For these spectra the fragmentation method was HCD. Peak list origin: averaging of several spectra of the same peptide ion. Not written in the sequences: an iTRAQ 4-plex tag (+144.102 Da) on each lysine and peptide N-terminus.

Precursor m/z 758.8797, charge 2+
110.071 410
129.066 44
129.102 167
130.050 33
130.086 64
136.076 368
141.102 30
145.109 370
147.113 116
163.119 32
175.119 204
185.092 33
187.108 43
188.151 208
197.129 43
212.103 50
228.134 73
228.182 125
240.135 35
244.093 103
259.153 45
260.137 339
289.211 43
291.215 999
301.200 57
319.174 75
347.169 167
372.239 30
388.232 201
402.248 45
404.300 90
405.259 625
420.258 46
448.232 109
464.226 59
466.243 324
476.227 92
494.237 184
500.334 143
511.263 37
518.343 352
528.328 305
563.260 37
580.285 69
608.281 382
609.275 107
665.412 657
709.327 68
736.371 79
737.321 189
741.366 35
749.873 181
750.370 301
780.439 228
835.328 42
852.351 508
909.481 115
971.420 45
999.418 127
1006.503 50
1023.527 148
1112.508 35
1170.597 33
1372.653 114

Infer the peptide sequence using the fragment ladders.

For the precursor at m/z 758.8797 in charge state 2+, the neutral mass is 1515.745 Da.

y-ion ladder, read starting at the C-terminus, from H2O plus a proton (19.018):
y1 291.215: +272.197 = K(+144.10)
y2 405.259: +114.044 = N
y3 518.343: +113.084 = L/I
y4 665.412: +147.069 = F
y5 780.439: +115.027 = D
y6 909.481: +129.042 = E
y7 1023.527: +114.046 = N
y8 1170.597: +147.070 = F
Final y -> MH+: 346.16 = possibly D + S, after taking off the terminal +144.10 (order not shown)

b ions, from the N-terminus, starting at a proton (1.007):
b1 260.137: +259.130 = D with the terminal +144.10
b2 347.169: +87.032 = S
b3 494.237: +147.068 = F
b4 608.281: +114.044 = N
b5 737.321: +129.040 = E
b6 852.351: +115.030 = D
b7 999.418: +147.067 = F
b8 1112.508: +113.090 = L/I
Taking water and the last b ion from MH+ leaves 386.23 = possibly K(+144.10) + N (order not shown)

It matches DSFNEDFLNK, which is 1515.745 Da by calculation. The mass differences alone cannot distinguish L from I.

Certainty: 99%
Peak assignments: {"145.109": "tag ion", "228.134": "internal LN", "244.093": "internal NE", "260.137": "b1", "291.215": "y1", "319.174": "a2", "347.169": "b2", "388.232": "y2-17", "405.259": "y2", "466.243": "a3", "476.227": "b3-18", "494.237": "b3", "500.334": "y3-18", "518.343": "y3", "580.285": "a4", "608.281": "b4", "609.275": "b4 isotope", "665.412": "y4", "709.327": "a5", "737.321": "b5", "749.873": "prec-18^2", "750.370": "prec-17^2", "780.439": "y5", "835.328": "b6-17", "852.351": "b6", "909.481": "y6", "971.420": "a7", "999.418": "b7", "1006.503": "y7-17", "1023.527": "y7", "1112.508": "b8", "1170.597": "y8"}